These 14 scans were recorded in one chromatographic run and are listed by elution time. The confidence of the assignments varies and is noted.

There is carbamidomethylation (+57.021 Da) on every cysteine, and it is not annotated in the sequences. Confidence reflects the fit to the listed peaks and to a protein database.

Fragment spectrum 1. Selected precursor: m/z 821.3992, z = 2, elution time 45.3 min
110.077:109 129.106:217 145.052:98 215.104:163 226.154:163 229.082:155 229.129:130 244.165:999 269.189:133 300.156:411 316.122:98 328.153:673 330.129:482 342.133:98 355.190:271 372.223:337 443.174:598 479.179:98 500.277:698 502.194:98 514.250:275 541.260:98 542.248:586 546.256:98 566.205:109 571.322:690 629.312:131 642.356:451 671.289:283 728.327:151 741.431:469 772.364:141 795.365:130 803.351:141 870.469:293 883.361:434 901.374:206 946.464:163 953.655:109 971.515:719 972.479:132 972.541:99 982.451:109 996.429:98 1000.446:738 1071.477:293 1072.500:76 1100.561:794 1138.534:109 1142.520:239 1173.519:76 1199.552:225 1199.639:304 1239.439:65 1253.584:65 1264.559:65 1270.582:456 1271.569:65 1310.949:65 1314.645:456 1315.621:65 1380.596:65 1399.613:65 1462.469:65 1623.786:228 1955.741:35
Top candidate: [Acetyl]-ADVDVETEVAAGAQPK [secure, 99%]
Explained intensity: 76%
Neutral mass: 1640.784 Da
Assigned peaks: 244.165 -> y(2), 1100.561 -> y(11), 1000.446 -> b(9), 971.515 -> y(10), 500.277 -> y(5), 571.322 -> y(6), 328.153 -> b(3), 443.174 -> b(4), 542.248 -> b(5), 330.129 -> internal DVD, 741.431 -> y(8), 1270.582 -> b(13), 1314.645 -> y(13), 642.356 -> y(7), 883.361 -> b(8)-18, 300.156 -> a(3), 372.223 -> y(3), 1199.639 -> y(12), 870.469 -> y(9), 1071.477 -> b(10), 671.289 -> b(6), 514.250 -> a(5), 1142.520 -> b(11), 1199.552 -> b(12), 901.374 -> b(8), 215.104 -> internal DV, 226.154 -> y(2)-18, 229.082 -> b(2), 982.451 -> b(9)-18

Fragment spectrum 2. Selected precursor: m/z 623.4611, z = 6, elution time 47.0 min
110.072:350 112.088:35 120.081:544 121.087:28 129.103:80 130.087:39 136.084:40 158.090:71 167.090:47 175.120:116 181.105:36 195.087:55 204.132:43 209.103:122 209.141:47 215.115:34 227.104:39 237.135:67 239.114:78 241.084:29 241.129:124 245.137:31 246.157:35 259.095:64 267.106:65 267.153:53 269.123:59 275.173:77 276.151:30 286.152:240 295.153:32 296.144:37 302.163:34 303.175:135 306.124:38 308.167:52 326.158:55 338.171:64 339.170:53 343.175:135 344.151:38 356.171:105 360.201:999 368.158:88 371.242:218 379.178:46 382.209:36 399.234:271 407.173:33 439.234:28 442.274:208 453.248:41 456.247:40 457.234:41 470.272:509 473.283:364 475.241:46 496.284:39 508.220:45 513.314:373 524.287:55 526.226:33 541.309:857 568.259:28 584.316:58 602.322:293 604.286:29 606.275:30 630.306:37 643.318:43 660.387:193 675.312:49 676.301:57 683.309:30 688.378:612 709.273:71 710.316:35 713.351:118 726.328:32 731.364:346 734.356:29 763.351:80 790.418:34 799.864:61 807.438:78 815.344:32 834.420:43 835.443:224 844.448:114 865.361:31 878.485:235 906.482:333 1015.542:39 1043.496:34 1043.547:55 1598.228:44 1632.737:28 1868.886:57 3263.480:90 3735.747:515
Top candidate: TTDDGKREIAAFFAHVTHETGHM[Oxidation]CYIEEIGGAR [probable, 90%]
Explained intensity: 47%
Neutral mass: 3734.723 Da
Assigned peaks: 360.201 -> y(4), 120.081 -> imm(F), 3735.747 -> prec, 470.272 -> internal REIA, 473.283 -> y(5), 110.072 -> imm(H), 731.364 -> y(7), 602.322 -> y(6), 399.234 -> internal REI, 286.152 -> y(3)-17, 303.175 -> y(3), 343.175 -> y(4)-17, 713.351 -> y(7)-18, 175.120 -> y(1), 844.448 -> y(8), 356.171 -> internal FAH, 3263.480 -> b(28), 368.158 -> internal THE, 158.090 -> y(1)-17, 584.316 -> y(6)-18, 475.241 -> internal HVTH, 379.178 -> b(7)-17^2+, 112.088 -> imm(R-17), 246.157 -> y(2), 726.328 -> y(12)^2+

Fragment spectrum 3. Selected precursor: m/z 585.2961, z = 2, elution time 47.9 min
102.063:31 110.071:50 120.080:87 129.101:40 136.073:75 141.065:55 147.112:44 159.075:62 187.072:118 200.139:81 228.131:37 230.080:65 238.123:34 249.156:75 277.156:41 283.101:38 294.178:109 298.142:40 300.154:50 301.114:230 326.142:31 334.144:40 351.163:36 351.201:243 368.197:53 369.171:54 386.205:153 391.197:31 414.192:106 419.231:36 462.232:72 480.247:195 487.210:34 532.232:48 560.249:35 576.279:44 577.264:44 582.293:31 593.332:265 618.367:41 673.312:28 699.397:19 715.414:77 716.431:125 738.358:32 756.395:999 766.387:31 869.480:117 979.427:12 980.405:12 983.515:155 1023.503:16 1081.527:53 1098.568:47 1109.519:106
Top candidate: ADNIYLEGFK [secure, 99%]
Explained intensity: 73%
Neutral mass: 1168.578 Da
Assigned peaks: 756.395 -> y(6), 593.332 -> y(5), 351.201 -> y(3), 301.114 -> b(3), 480.247 -> y(4), 983.515 -> y(8), 386.205 -> a(4), 187.072 -> b(2), 869.480 -> y(7), 294.178 -> y(2), 414.192 -> b(4), 120.080 -> imm(F), 136.073 -> imm(Y), 462.232 -> y(4)-18, 159.075 -> a(2), 1081.527 -> y(9)-17, 300.154 -> internal LEG, 1098.568 -> y(9), 147.112 -> y(1), 576.279 -> prec-18^2+, 577.264 -> b(5), 277.156 -> y(2)-17, 129.101 -> y(1)-18, 334.144 -> internal EGF, 283.101 -> b(3)-18, 391.197 -> internal NIY, 673.312 -> b(6)-17

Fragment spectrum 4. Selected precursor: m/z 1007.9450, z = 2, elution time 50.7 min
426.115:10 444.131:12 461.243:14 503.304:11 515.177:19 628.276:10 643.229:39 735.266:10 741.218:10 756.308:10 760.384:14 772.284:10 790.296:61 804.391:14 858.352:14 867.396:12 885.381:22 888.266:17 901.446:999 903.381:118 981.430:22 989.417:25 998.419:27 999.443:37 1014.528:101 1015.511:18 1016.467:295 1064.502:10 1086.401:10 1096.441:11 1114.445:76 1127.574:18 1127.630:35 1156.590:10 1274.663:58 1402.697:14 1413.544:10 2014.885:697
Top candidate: S[Phospho]DDSGAQFLIPQSQSGAAR [uncertain, 60%]; else SDDS[Phospho]GAQFLIPQSQSGAAR [outside chance, 30%]
Neutral mass: 2013.875 Da
Assigned peaks (first sequence): 901.446 -> y(9), 2014.885 -> prec, 1016.467 -> b(10)-98, 903.381 -> b(9)-98, 1014.528 -> y(10), 1114.445 -> b(10), 790.296 -> b(8)-98, 1274.663 -> y(12), 643.229 -> b(7)-98, 999.443 -> prec-17^2+, 1127.630 -> y(11), 515.177 -> b(6)-98, 888.266 -> b(8), 461.243 -> y(5), 804.391 -> y(8), 444.131 -> b(5)-98, 1096.441 -> b(10)-18, 741.218 -> b(7)

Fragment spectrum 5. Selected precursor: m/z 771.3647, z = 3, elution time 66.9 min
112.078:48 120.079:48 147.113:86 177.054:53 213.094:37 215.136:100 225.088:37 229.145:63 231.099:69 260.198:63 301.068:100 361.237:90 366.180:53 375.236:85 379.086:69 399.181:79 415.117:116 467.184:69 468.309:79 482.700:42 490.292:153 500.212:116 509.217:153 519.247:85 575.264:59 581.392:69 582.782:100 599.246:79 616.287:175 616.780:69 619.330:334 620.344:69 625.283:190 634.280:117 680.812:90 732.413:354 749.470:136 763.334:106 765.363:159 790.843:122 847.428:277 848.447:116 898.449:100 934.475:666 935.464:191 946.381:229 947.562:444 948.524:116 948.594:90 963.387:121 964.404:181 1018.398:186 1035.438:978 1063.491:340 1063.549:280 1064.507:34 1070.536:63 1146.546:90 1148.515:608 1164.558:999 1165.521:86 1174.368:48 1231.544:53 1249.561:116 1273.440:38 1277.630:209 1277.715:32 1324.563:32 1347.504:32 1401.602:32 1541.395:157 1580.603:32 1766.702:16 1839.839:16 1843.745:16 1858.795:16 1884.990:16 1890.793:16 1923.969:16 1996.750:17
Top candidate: KGDFADENSAITESDIEETLK [secure, 99%]
Explained intensity: 63%
Neutral mass: 2311.072 Da
Assigned peaks: 1164.558 -> y(10), 1035.438 -> b(10), 934.475 -> y(8), 1148.515 -> b(11), 732.413 -> y(6), 619.330 -> y(5), 847.428 -> y(7), 946.381 -> b(9)-18, 1277.630 -> y(11), 625.283 -> b(12)^2+, 1018.398 -> b(10)-17, 964.404 -> b(9), 616.287 -> b(12)-18^2+, 765.363 -> prec-18^3+, 490.292 -> y(4), 509.217 -> b(10)-18^2+, 790.843 -> b(15)^2+, 634.280 -> b(6), 1249.561 -> b(12), 763.334 -> b(7), 582.782 -> y(10)^2+, 1146.546 -> y(10)-18, 680.812 -> b(13)-18^2+, 147.113 -> y(1), 519.247 -> b(5), 231.099 -> internal TE, 616.780 -> b(12)-17^2+, 260.198 -> y(2), 1231.544 -> b(12)-18, 120.079 -> imm(F), 482.700 -> b(9)^2+

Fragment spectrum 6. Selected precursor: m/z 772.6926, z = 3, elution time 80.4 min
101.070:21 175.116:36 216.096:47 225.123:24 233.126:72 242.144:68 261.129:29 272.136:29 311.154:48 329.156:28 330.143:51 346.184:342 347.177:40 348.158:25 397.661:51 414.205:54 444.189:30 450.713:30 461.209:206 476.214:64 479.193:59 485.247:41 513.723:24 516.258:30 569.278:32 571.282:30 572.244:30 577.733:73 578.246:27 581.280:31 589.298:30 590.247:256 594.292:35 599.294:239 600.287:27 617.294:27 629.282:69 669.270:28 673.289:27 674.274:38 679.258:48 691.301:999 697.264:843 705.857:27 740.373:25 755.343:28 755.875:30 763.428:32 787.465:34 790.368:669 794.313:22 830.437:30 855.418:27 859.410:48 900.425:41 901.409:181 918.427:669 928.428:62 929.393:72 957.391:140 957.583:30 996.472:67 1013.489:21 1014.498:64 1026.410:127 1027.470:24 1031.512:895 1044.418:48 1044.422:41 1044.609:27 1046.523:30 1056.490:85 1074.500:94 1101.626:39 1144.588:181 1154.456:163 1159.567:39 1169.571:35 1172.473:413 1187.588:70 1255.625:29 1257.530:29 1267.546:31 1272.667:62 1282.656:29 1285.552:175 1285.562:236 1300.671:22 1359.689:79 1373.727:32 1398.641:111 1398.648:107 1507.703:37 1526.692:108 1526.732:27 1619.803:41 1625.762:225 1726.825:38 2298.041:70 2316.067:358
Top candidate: RTSS[Phospho]ANPYSQILQVTEDGNR [uncertain, 45%]; else RTS[Phospho]SANPYSQILQVTEDGNR [outside chance, 35%]; else RT[Phospho]SSANPYSQILQVTEDGNR [outside chance, 20%]
Neutral mass: 2315.056 Da
Assigned peaks (first sequence): 691.301 -> y(6), 1031.512 -> y(9), 697.264 -> b(6), 918.427 -> y(8), 790.368 -> y(7), 1172.473 -> b(10), 2316.067 -> prec, 346.184 -> y(3), 590.247 -> y(5), 599.294 -> b(6)-98, 1285.562 -> b(11), 1625.762 -> b(14), 461.209 -> y(4), 901.409 -> y(8)-17, 1144.588 -> y(10), 1154.456 -> b(10)-18, 957.391 -> b(8), 1026.410 -> b(9)-18, 1398.641 -> b(12), 1526.692 -> b(13), 1074.500 -> b(10)-98, 1359.689 -> y(12), 577.733 -> b(10)-18^2+, 929.393 -> a(8), 1187.588 -> b(11)-98, 476.214 -> internal PYSQ, 1014.498 -> y(9)-17, 1272.667 -> y(11), 928.428 -> b(16)^2+, 479.193 -> b(8)^2+, 414.205 -> b(4)-98, 397.661 -> b(7)^2+, 330.143 -> internal PYS-18, 859.410 -> b(8)-98, 1044.418 -> b(9), 679.258 -> b(6)-18, 216.096 -> internal SQ, 900.425 -> y(8)-18, 485.247 -> b(5)-98, 1619.803 -> y(14), 674.274 -> y(6)-17, 1726.825 -> b(15), 175.116 -> y(1), 594.292 -> b(11)-98^2+, 1267.546 -> b(11)-18, 450.713 -> y(8)-18^2+, 444.189 -> y(4)-17, 572.244 -> y(5)-18, 516.258 -> y(9)^2+, 589.298 -> internal PYSQI, 272.136 -> y(2)-17, 1255.625 -> y(11)-17, 669.270 -> a(6), 329.156 -> y(3)-17, 755.343 -> b(13)-17^2+, 673.289 -> y(6)-18, 348.158 -> internal PYS, 794.313 -> b(7), 1300.671 -> b(12)-98, 1013.489 -> y(9)-18, 101.070 -> imm(Q)

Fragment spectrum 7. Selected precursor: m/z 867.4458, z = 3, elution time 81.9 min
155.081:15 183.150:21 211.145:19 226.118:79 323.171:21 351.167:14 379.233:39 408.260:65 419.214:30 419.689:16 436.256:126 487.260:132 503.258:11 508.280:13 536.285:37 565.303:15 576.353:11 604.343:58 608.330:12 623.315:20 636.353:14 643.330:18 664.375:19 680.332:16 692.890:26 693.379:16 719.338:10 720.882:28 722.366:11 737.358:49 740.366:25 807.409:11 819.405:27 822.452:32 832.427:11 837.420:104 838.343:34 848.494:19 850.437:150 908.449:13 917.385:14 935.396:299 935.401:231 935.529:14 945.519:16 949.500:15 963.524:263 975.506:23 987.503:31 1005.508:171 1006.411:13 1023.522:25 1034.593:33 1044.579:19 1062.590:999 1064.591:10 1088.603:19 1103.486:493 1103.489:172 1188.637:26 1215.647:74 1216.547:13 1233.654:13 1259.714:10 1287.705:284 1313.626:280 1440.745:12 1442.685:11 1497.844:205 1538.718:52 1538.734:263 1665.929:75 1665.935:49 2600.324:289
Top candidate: VDALHSGGILVPGAPLPAPPSS[Phospho]PSQR [probable, 85%]; else VDALHSGGILVPGAPLPAPPS[Phospho]SPSQR [outside chance, 15%]
Explained intensity: 76%
Neutral mass: 2599.316 Da
Assigned peaks (first sequence): 1062.590 -> b(11), 2600.324 -> prec, 1287.705 -> b(14), 1313.626 -> y(12), 1538.734 -> y(15), 963.524 -> b(10), 935.401 -> y(8), 1497.844 -> b(16), 1103.489 -> y(10), 1005.508 -> y(10)-98, 850.437 -> b(9), 487.260 -> y(4), 436.256 -> internal PGAPL, 837.420 -> y(8)-98, 226.118 -> internal PGA, 1215.647 -> y(12)-98, 1665.935 -> b(18), 737.358 -> b(8), 379.233 -> internal APLP, 536.285 -> b(5), 838.343 -> y(7), 1034.593 -> a(11), 822.452 -> a(9), 419.214 -> y(8)-98^2+, 720.882 -> y(15)-98^2+, 819.405 -> y(16)^2+, 692.890 -> b(15)^2+, 740.366 -> y(7)-98, 183.150 -> internal PL-28, 323.171 -> internal PGAP, 623.315 -> b(6), 211.145 -> internal PL, 1044.579 -> b(11)-18, 945.519 -> b(10)-18, 680.332 -> b(7), 155.081 -> internal PG, 917.385 -> y(8)-18, 935.529 -> a(10), 908.449 -> y(9)-98, 608.330 -> y(12)-98^2+, 1440.745 -> y(15)-98, 503.258 -> y(10)-98^2+, 832.427 -> b(9)-18, 1259.714 -> a(14)

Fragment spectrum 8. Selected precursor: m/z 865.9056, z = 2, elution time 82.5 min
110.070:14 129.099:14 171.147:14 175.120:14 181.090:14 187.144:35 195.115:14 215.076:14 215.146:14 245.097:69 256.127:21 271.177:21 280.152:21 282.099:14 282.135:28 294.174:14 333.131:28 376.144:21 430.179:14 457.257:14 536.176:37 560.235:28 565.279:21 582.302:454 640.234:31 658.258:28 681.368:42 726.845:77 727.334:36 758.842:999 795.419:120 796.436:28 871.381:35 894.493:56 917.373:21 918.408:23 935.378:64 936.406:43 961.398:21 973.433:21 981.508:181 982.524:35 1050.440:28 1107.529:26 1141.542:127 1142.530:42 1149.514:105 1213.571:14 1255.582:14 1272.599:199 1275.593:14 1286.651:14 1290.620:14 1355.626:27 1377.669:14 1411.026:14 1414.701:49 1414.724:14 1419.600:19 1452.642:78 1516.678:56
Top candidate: TLPM[Oxidation]MCSVNVPFYR [secure, 98%]
Explained intensity: 73%
Neutral mass: 1729.797 Da
Assigned peaks: 758.842 -> y(12)^2+, 582.302 -> y(4), 1272.599 -> y(10), 981.508 -> y(8), 1141.542 -> y(9), 795.419 -> y(6), 1149.514 -> b(10), 726.845 -> y(12)-64^2+, 245.097 -> internal PM[Oxidation], 894.493 -> y(7), 1516.678 -> y(12), 936.406 -> b(8), 681.368 -> y(5), 187.144 -> a(2), 1050.440 -> b(9), 1355.626 -> y(11)-64, 565.279 -> y(4)-17, 1419.600 -> y(11), 175.120 -> y(1), 1255.582 -> y(10)-17

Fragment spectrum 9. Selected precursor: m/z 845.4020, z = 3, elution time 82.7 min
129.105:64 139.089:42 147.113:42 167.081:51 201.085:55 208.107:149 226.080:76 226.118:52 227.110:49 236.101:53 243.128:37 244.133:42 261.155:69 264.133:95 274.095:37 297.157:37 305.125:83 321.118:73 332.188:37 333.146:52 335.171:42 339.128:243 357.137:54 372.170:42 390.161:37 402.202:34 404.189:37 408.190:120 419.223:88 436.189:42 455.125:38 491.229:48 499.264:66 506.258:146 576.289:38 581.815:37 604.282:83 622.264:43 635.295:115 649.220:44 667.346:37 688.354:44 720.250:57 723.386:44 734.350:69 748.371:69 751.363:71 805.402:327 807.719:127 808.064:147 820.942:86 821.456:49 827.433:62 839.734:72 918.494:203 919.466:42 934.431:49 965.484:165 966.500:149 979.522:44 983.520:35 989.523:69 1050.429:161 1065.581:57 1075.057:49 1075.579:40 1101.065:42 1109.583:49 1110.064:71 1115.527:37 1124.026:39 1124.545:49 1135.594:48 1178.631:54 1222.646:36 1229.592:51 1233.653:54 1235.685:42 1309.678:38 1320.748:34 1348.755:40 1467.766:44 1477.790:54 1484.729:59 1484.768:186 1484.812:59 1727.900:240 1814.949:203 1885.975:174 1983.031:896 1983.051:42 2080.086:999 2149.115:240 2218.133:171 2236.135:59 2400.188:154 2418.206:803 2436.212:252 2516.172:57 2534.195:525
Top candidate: [Acetyl]-ASSS[Phospho]PPASSRPPGPFALGLESSANK [probable, 95%]
Explained intensity: 53%
Neutral mass: 2533.184 Da
Assigned peaks: 2080.086 -> y(21), 1983.031 -> y(20), 2534.195 -> prec, 805.402 -> y(8), 1727.900 -> y(17), 2149.115 -> y(22)-98, 1814.949 -> y(18), 918.494 -> y(9), 1484.768 -> y(15), 1885.975 -> y(19), 1050.429 -> b(10), 506.258 -> y(5), 807.719 -> y(24)^3+, 635.295 -> y(6), 419.223 -> y(4), 820.942 -> y(16)^2+, 839.734 -> prec-17^3+, 261.155 -> y(2), 748.371 -> y(7), 989.523 -> y(10), 499.264 -> internal PASSR, 2236.135 -> y(23)-98, 720.250 -> b(7), 201.085 -> b(2), 357.137 -> b(4)-98, 1233.653 -> y(12), 1075.057 -> y(22)-98^2+, 1467.766 -> y(15)-17, 649.220 -> b(6), 147.113 -> y(1), 244.133 -> y(2)-17, 1124.026 -> y(22)^2+, 455.125 -> b(4), 332.188 -> y(3), 1115.527 -> y(22)-17^2+, 983.520 -> y(20)-17^2+, 402.202 -> y(4)-17

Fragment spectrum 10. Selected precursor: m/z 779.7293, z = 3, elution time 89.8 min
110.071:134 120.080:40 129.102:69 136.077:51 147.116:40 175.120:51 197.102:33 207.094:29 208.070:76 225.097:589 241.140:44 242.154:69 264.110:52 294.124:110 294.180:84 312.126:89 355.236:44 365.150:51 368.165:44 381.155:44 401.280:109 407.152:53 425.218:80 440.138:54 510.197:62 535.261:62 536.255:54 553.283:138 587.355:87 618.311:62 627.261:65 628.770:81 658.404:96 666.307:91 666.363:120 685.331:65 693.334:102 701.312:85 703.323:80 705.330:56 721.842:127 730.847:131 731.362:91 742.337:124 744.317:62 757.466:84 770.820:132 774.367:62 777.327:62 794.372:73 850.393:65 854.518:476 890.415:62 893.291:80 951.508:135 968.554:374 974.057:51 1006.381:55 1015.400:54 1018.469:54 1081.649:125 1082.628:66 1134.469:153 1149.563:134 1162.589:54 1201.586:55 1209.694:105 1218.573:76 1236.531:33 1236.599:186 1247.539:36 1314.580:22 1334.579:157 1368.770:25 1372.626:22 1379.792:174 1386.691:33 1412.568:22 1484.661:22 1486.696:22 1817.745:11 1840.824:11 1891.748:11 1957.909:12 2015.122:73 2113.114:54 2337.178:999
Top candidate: SHSATGS[Phospho]LHGIQLNPVAADILR [uncertain, 50%]; else SHSAT[Phospho]GSLHGIQLNPVAADILR [outside chance, 30%]; else SHS[Phospho]ATGSLHGIQLNPVAADILR [outside chance, 15%]
Neutral mass: 2336.166 Da
Assigned peaks (first sequence): 2337.178 -> prec, 225.097 -> b(2), 854.518 -> y(8), 968.554 -> y(9), 1379.792 -> y(13), 951.508 -> y(9)-17, 110.071 -> imm(H), 1081.649 -> y(10), 742.337 -> b(14)^2+, 294.124 -> b(3)-18, 401.280 -> y(3), 1209.694 -> y(11), 312.126 -> b(3), 587.355 -> y(5), 294.180 -> y(5)^2+, 757.466 -> y(7), 628.770 -> b(12)^2+, 2015.122 -> y(20)-98, 2113.114 -> y(20), 1015.400 -> b(10), 365.150 -> b(4)-18, 175.120 -> y(1), 355.236 -> internal IQL, 197.102 -> a(2)

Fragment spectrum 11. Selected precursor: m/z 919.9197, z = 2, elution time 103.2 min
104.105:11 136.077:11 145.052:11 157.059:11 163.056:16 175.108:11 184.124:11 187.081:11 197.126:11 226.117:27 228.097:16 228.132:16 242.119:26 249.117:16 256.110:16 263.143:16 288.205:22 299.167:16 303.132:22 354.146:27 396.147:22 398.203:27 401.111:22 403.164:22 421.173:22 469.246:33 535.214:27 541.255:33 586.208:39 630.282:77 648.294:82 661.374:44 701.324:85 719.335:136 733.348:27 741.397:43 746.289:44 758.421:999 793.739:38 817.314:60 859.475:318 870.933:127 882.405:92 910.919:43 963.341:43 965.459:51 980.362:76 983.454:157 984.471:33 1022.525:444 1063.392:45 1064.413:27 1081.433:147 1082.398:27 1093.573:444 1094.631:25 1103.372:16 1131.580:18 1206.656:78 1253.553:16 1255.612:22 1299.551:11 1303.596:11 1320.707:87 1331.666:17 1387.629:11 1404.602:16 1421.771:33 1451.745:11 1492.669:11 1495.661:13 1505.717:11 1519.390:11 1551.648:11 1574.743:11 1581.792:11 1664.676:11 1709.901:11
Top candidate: S[Phospho]YSTNLAYTPPEFLR [favoured, 75%]; else SYS[Phospho]TNLAYTPPEFLR [outside chance, 15%]
Neutral mass: 1837.825 Da
Assigned peaks (first sequence): 758.421 -> y(6), 1022.525 -> y(8), 1093.573 -> y(9), 859.475 -> y(7), 983.454 -> b(9)-98, 1081.433 -> b(9), 719.335 -> b(7)-98, 870.933 -> prec-98^2+, 882.405 -> b(8)-98, 1320.707 -> y(11), 648.294 -> b(6)-98, 1206.656 -> y(10), 980.362 -> b(8), 817.314 -> b(7), 661.374 -> y(5), 746.289 -> b(6), 910.919 -> prec-18^2+, 963.341 -> b(8)-17, 741.397 -> y(6)-17, 1421.771 -> y(12), 535.214 -> b(5)-98, 1064.413 -> b(9)-17, 288.205 -> y(2), 303.132 -> internal STN, 421.173 -> b(4)-98, 1404.602 -> b(12), 136.077 -> imm(Y), 1551.648 -> b(13)

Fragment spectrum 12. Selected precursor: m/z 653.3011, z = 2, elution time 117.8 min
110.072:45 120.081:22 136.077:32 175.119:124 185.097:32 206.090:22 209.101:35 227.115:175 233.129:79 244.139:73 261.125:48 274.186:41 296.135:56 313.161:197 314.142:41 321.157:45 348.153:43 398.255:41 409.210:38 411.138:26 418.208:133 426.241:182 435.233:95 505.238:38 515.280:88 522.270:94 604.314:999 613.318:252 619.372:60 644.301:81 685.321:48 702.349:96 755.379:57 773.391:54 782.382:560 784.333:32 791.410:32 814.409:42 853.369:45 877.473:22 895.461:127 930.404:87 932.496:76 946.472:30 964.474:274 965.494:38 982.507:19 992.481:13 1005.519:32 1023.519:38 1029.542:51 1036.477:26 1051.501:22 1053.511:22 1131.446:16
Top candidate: SRS[Phospho]LPYSPYR [secure, 99%]
Explained intensity: 68%
Neutral mass: 1304.588 Da
Assigned peaks: 604.314 -> prec-98^2+, 782.382 -> y(6), 964.474 -> y(8)-98, 313.161 -> b(3)-98, 426.241 -> b(4)-98, 227.115 -> b(2)-17, 418.208 -> y(3)-17, 895.461 -> y(7), 175.119 -> y(1), 435.233 -> y(3), 522.270 -> y(4), 644.301 -> prec-18^2+, 244.139 -> b(2), 773.391 -> b(7)-98, 685.321 -> y(5), 853.369 -> b(7)-18, 321.157 -> y(2)-17, 348.153 -> internal PYS, 505.238 -> y(4)-17, 784.333 -> b(6), 136.077 -> imm(Y), 411.138 -> b(3)

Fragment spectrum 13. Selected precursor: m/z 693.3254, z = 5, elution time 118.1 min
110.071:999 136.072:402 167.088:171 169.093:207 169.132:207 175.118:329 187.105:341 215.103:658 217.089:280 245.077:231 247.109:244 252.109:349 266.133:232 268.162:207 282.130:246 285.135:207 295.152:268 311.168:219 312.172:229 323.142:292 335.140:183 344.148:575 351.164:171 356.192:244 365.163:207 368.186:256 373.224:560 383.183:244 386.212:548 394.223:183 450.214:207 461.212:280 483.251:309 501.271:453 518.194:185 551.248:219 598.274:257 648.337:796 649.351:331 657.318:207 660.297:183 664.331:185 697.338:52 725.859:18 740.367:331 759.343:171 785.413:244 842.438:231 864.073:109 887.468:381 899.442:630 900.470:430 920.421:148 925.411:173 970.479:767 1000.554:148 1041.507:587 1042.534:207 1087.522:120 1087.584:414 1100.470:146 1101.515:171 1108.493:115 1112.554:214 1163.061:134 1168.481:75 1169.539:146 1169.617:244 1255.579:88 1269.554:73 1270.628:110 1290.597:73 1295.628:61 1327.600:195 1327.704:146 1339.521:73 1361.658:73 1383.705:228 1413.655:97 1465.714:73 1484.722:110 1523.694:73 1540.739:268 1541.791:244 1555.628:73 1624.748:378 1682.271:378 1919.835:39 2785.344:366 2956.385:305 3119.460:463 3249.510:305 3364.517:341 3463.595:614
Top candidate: VDEYGNPVAGHGVGTGM[Oxidation]GAHGGVGTGAAAGGHFQPTR [secure, 99%]
Explained intensity: 45%
Neutral mass: 3461.591 Da
Assigned peaks: 110.071 -> imm(H), 648.337 -> y(5), 970.479 -> y(9), 215.103 -> b(2), 899.442 -> y(8), 1041.507 -> y(10), 344.148 -> b(3), 373.224 -> y(3), 3119.460 -> y(34), 501.271 -> y(4), 1624.748 -> y(35)^2+, 1682.271 -> y(36)^2+, 2785.344 -> y(31), 252.109 -> internal GHG, 187.105 -> a(2), 175.118 -> y(1), 2956.385 -> y(33), 1540.739 -> y(17), 356.192 -> y(3)-17, 785.413 -> y(6), 245.077 -> internal DE, 842.438 -> y(7), 311.168 -> internal NPV, 1112.554 -> y(11), 285.135 -> internal HF, 664.331 -> y(14)^2+, 1270.628 -> y(13), 1465.714 -> y(16)-18

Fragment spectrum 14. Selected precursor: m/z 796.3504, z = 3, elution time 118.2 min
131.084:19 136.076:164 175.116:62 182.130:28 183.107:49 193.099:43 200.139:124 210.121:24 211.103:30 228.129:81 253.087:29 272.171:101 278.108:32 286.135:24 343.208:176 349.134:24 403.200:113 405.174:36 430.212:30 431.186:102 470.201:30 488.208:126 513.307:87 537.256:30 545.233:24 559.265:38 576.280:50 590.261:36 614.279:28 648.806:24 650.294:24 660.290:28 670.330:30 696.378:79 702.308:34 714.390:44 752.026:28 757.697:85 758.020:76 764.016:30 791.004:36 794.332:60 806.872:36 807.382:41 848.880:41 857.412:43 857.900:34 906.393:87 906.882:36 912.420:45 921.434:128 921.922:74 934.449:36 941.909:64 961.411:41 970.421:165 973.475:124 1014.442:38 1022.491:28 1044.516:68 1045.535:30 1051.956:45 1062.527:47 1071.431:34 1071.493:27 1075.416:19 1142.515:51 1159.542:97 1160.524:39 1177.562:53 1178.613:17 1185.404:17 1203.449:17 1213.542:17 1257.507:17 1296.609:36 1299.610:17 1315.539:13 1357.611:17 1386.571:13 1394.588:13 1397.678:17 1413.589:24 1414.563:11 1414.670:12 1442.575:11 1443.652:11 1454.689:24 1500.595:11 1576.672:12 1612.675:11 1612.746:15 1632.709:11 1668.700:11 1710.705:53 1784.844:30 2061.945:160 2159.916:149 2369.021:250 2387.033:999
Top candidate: QVGYGATGTGTHDAGGYGGS[Phospho]GIAPR [secure, 99%]
Explained intensity: 64%
Neutral mass: 2386.029 Da
Assigned peaks: 2387.033 -> prec, 343.208 -> y(3), 970.421 -> y(21)^2+, 136.076 -> imm(Y), 2061.945 -> y(23)-98, 2159.916 -> y(23), 921.434 -> y(21)-98^2+, 488.208 -> b(5)-17, 200.139 -> a(2), 973.475 -> y(11)-98, 431.186 -> b(4)-17, 272.171 -> y(2), 1159.542 -> y(13)-98, 906.393 -> y(19)^2+, 513.307 -> y(5), 696.378 -> y(8)-98, 1044.516 -> y(12)-98, 941.909 -> y(20)^2+, 175.116 -> y(1), 1710.705 -> y(18), 1142.515 -> y(12), 576.280 -> b(6), 1051.956 -> y(22)^2+, 857.412 -> y(19)-98^2+, 961.411 -> y(21)-18^2+, 1014.442 -> y(10), 806.872 -> y(18)-98^2+, 1296.609 -> y(14)-98, 430.212 -> b(4)-18, 470.201 -> y(9)-18^2+, 1784.844 -> y(20)-98, 614.279 -> b(13)-18^2+, 660.290 -> b(7)-17, 1454.689 -> y(16)-98, 210.121 -> b(2)-18, 648.806 -> y(14)-98^2+, 650.294 -> b(14)-17^2+, 1413.589 -> b(16)-17, 1397.678 -> y(15)-98, 1257.507 -> y(13), 1612.746 -> y(18)-98, 1394.588 -> y(14), 1576.672 -> b(17)-17, 1632.709 -> b(18)-18

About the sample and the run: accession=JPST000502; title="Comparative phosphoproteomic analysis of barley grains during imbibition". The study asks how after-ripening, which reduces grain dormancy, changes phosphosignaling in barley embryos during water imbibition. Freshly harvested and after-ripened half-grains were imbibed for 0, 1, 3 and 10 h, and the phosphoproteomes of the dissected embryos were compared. Enzyme used for proteolysis: trypsin. Spectra were acquired on TripleTOF 5600.